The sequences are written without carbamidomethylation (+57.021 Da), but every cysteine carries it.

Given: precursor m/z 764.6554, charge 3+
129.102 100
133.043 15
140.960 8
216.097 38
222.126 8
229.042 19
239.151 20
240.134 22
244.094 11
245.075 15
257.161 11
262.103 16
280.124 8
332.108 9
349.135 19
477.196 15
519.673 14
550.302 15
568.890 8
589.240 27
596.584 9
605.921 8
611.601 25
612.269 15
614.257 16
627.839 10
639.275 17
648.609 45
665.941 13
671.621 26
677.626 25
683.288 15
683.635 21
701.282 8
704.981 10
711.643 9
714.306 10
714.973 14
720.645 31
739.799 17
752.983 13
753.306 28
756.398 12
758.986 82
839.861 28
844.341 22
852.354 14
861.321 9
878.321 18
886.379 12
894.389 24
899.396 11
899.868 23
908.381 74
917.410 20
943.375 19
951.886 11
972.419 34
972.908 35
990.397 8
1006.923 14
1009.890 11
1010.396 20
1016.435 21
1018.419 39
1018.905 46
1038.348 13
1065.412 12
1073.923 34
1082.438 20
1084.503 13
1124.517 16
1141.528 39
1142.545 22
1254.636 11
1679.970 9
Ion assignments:
758.986 precursor-NH3+++
908.381 b16++
1018.419 y18++
1141.528 y11+
216.097 int. QS
1073.923 y19-NH3++
972.419 b17++
839.861 b15++
589.240 b5+
899.868 b16-NH3++
240.134 b2-NH3+
1010.396 y18-NH3++ 13C
1082.438 y19++
239.151 b2-H2O+
349.135 y3+
878.321 b7+
739.799 b13++
614.257 y5+
1124.517 y11-NH3+
262.103 y2+
133.043 immonium C(cam)
683.288 y6-H2O+
245.075 y2-NH3+
477.196 y4+
519.673 b8++
852.354 y15++
1006.923 b18-H2O++
1084.503 y10+
1038.348 b8+
1254.636 y12+
1009.890 y18-NH3++
244.094 y2-H2O+
257.161 b2+
899.396 b16-H2O++
332.108 y3-NH3+
701.282 y6+
Putative IDs: {"KQGCDCECLGGGRISHQSQD": "99%"}
Modifications: only the fixed ones; Mass error: -1.5 ppm; Matched intensity: 51%; From protein: 14 kDa phosphohistidine phosphatase (PHPT1, Q9NRX4); Protein's organism: Homo sapiens; Order taken from the database: G3-D5, C6-E7, G11-R13, Q19-D20

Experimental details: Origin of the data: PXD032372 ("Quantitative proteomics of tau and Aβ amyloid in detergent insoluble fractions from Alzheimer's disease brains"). Biological source: Homo sapiens. The sample: material: frontal cortex; clinical group: Alzheimer's disease. Proteolytic enzyme: Lys-N. Fragmentation by HCD; spectra measured on Orbitrap Eclipse.